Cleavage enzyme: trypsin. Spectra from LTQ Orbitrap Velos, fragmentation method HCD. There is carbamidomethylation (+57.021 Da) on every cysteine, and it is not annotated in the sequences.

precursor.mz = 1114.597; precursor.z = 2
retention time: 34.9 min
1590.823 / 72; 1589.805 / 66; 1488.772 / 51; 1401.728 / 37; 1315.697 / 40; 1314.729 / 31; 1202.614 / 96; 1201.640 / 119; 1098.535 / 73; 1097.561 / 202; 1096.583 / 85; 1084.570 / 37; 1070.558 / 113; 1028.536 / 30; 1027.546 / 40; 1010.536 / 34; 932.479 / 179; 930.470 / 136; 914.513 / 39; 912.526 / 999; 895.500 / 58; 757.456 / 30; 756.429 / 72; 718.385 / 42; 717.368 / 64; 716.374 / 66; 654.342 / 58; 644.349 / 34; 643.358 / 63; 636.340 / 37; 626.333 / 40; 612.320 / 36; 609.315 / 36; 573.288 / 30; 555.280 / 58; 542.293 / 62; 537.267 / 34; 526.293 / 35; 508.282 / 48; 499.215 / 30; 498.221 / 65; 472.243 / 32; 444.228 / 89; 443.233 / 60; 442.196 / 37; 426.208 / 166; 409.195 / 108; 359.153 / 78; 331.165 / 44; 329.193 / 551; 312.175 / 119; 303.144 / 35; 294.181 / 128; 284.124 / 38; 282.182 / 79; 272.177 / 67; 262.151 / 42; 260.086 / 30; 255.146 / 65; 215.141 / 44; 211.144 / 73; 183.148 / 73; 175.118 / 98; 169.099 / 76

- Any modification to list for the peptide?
  No modifications to list.

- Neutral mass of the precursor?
  2227.179 Da [(m/z − 1.00728) × 2].

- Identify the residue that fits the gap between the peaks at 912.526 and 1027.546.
  Subtraction gives 115.020, which matches the residue mass of aspartate (D) (115.027).

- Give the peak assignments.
  175.118 y(1) +R, 329.193 y(3) +GP, 443.233 y(4) +N, 643.358 y(6) +TV, 756.429 y(7) +L, 912.526 y(9) +GV, 1027.546 y(10) +D, 1401.728 y(14), 1488.772 y(15) +S, 1589.805 y(16) +T, 526.293 b(5), 1201.640 b(12), 255.146 y(2)-NH3, 426.208 y(4)-NH3, 626.333 y(6)-NH3, 895.500 y(9)-NH3, 1010.536 y(10)-NH3, 1097.561 y(11)-NH3, 508.282 b(5)-H2O, 1096.583 b(11)-H2O, 183.148 internal PL-CO, 211.144 internal PL, 215.141 internal LT, 260.086 internal SDG, 359.153 internal SDGV

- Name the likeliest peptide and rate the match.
  VDPLTITSSLSSDGVLTVNGPR (confidence 99%)